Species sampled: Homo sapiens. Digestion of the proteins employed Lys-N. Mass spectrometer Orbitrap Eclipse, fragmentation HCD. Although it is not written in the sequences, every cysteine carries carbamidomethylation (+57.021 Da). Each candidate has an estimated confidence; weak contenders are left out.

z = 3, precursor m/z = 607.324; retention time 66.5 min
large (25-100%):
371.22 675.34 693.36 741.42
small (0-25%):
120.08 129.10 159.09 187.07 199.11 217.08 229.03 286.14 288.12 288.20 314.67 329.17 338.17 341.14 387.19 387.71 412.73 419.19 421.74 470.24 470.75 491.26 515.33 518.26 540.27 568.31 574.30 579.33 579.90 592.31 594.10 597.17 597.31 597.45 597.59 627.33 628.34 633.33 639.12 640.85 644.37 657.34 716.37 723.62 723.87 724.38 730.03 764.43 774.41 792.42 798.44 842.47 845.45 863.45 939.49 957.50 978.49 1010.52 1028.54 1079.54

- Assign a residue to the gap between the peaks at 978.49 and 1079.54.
  Taking the difference yields 101.05, in agreement with threonine (T), residue mass 101.05.

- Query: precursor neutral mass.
  The calculation (m/z − 1.00728) × 3 returns 1818.950 Da.

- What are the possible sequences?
  KQSFTTVADTPENLRL
Chance of being right: 99%

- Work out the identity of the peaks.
  288.20: y2
515.33: y4
644.37: y5
741.42: y6
371.22: y6 2+
842.47: y7
421.74: y7 2+
957.50: y8
1028.54: y9
491.26: b4
592.31: b5
693.36: b6
792.42: b7
863.45: b8
978.49: b9
1079.54: b10
540.27: b10 2+
412.73: y7-H2O 2+
939.49: y8-H2O
1010.52: y9-H2O
120.08: b2-H2O 2+
574.30: b5-H2O
675.34: b6-H2O
338.17: b6-H2O 2+
774.41: b7-H2O
387.71: b7-H2O 2+
845.45: b8-H2O
764.43: a7
187.07: internal AD
199.11: internal TP
217.08: internal DT
286.14: internal VAD
288.12: internal ADT
341.14: internal PEN